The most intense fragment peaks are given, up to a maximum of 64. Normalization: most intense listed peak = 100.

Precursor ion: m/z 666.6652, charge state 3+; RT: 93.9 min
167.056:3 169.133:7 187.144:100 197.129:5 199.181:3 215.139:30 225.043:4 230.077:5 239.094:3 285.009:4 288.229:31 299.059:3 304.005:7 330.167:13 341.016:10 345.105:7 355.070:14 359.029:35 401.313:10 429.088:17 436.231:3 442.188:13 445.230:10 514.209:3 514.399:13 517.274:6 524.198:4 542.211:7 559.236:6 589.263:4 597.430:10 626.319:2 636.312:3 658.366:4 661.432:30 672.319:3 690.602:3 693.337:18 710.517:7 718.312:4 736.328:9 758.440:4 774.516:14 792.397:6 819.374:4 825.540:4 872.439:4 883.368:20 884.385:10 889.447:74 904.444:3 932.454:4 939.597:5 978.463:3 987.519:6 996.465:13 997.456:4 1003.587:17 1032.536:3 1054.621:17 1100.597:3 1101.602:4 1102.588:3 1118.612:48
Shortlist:
1) LAM(+15.99)QEFM(+15.99)ILPVGAENFR - 99%
Modified residues: oxidation on M3 and oxidation on M7
Chemical formula: C89H140N22O26S2
Precursor mass error: -0.6 ppm
Explained intensity: 24%
Bond coverage: 9 of 16
Protein's organism: Bos taurus
Measured neutral mass: 1996.974 Da
Stretches of unproven order: L1-E5, A13-E14, N15-R17
Fragment assignments:
y3 436.231
y8(2+) 445.230
b5 589.263
y5 636.312
y6 693.337
b6-H2O 718.312
b6 736.328
y7 792.397
b7-CH4SO 819.374
y8-NH3 872.439
b7 883.368
y8 889.447
b8-CH4SO 932.454
b8 996.465

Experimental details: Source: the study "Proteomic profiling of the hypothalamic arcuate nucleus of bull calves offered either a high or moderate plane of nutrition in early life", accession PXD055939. Material from Bos taurus was analysed. The study asks how a high versus moderate plane of nutrition from 2 to 12 weeks of age affects the proteome of the hypothalamic arcuate nucleus in dairy bull calves, in the context of earlier reproductive development. Arcuate nucleus tissue was collected at 12 weeks of age from calves in both diet groups and analysed by label-free proteomics, alongside miRNA and mRNA sequencing. Conditions of this sample: material: hypothalamic arcuate nucleus. The digesting enzyme was trypsin. The spectra come from Q Exactive HF, and fragmentation was by HCD.